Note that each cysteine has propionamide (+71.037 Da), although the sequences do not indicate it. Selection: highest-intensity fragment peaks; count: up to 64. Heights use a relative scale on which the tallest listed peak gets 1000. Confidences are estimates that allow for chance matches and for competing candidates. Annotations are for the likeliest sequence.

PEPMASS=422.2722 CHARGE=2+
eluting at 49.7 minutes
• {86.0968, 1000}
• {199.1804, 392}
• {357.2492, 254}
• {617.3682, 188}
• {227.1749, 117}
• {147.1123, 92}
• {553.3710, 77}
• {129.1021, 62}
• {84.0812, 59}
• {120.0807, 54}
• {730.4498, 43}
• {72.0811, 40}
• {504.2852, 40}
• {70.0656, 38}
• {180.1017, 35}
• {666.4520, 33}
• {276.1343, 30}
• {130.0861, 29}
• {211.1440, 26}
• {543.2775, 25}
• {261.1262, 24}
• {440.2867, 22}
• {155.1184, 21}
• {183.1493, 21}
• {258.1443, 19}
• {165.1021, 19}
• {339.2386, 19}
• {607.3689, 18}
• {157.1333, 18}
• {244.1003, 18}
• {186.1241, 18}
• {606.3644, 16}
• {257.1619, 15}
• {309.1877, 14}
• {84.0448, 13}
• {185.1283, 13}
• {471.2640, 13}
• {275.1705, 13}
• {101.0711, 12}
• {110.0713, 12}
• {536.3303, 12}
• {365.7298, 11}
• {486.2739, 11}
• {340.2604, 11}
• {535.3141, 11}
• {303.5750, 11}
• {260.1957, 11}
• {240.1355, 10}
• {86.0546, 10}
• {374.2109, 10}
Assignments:
- 147.1123: y1+ +K
- 260.1957: y2+ +L
- 357.2492: y3+ +P
- 504.2852: y4+ +M[Oxidation]
- 617.3682: y5+ +L
- 309.1877: y5++
- 730.4498: y6+ +L
- 365.7298: y6++
- 227.1749: b2+ +LL
- 340.2604: b3+ +L
- 129.1021: y1-H2O+
- 130.0861: y1-NH3+
- 339.2386: y3-H2O+
- 440.2867: y4-CH4SO+
- 486.2739: y4-H2O+
- 553.3710: y5-CH4SO+
- 666.4520: y6-CH4SO+
- 199.1804: a2+
- 183.1493: PL-CO internal
- 211.1440: PL internal
- 261.1262: LM[Oxidation] internal
- 374.2109: LLM[Oxidation] internal
- 471.2640: LLM[Oxidation]P internal
- 70.0656: immonium P
- 84.0812: immonium K-NH3
- 86.0968: immonium L/I
Suggested sequence: LLLM[Oxidation]PLK (very strong)
PTMs: oxidation on M4 | Error: -0.1 ppm | Organism: Bos taurus | Precursor neutral mass: 842.530 Da | Order not shown by the fragments: none

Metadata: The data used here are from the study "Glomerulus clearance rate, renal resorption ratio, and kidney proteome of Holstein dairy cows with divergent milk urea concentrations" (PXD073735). The sample is from Bos taurus. Sample conditions: strain: German Holstein; material: kidney cortex and medulla; medium: total mixed ration, 15% crude protein. Digested with trypsin. Instrument for these spectra: Q Exactive HF.